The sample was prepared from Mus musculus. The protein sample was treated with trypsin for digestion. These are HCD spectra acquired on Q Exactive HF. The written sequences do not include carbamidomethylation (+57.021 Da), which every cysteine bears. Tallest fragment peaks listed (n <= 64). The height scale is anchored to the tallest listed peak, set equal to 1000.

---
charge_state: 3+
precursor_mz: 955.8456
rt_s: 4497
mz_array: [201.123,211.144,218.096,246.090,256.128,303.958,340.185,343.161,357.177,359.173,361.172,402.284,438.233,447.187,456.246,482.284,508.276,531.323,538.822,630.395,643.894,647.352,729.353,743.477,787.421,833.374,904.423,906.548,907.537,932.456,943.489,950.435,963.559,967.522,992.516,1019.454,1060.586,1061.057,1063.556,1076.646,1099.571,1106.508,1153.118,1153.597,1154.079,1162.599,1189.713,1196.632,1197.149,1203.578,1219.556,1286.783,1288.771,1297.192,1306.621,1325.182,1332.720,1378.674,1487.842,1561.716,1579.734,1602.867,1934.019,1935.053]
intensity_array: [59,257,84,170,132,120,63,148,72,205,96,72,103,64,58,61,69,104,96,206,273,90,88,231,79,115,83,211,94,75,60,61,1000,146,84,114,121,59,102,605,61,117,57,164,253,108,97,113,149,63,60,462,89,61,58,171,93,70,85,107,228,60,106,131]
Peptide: SSVSLSWGKPAYDGGSPIIGYLVEVKR (confidence 0.99)
Mods: none
Formula: C131H205N33O39
Calculated monoisotopic mass: 2864.5072 Da
Mass error: +2.7 ppm
Matched intensity: 60%
Backbone bonds with an ion: 15 of 26
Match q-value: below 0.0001
Protein's organism: Mus musculus
Order taken from the database: S1-S4, W7-K9, P10-Y12, G14-S16, V25-R27
Marked peaks: 402.284 (y3), 531.323 (y4), 630.395 (y5), 743.477 (y6), 906.548 (y7), 963.559 (y8), 482.284 (y8^2), 1076.646 (y9), 538.822 (y9^2), 1189.713 (y10), 1286.783 (y11), 643.894 (y11^2), 1487.842 (y14), 1602.867 (y15), 1934.019 (y18), 967.522 (y18^2), 1153.118 (y21^2), 1196.632 (y22^2), 361.172 (b4), 1378.674 (b13), 1579.734 (b16), 256.128 (b3-18), 343.161 (b4-18), 456.246 (b5-18), 729.353 (b7-18), 1561.716 (b16-18), 201.123 (SL internal), 211.144 (PI internal), 447.187 (PAYD internal)